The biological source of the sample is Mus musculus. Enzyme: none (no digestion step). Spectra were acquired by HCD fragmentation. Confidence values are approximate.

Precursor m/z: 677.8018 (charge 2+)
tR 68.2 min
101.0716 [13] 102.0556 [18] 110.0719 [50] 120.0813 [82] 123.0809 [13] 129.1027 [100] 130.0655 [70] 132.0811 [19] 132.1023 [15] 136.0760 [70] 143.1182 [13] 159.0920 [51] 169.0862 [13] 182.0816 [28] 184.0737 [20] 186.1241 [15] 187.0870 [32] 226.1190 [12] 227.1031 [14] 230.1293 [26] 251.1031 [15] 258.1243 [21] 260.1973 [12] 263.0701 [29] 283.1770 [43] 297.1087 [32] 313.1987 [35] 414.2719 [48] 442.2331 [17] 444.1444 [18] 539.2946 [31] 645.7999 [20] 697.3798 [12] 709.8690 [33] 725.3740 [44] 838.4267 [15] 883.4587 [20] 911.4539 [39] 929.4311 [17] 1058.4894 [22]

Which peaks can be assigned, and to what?
y1+ 182.0816 | y2+ 297.1087 | y3+ 444.1444 | b3+ 313.1987 | b5+ 539.2946 | b6+ 725.3740 | b7+ 911.4539 | b8+ 1058.4894 | a2+ 129.1027 | a6+ 697.3798 | a7+ 883.4587 | prec-CH4SO++ 645.7999 | immonium E 102.0556 | immonium Y 136.0760 | immonium W 159.0920

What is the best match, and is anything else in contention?
VGRPEWWM(ox)DY
Chance of being right: 0.99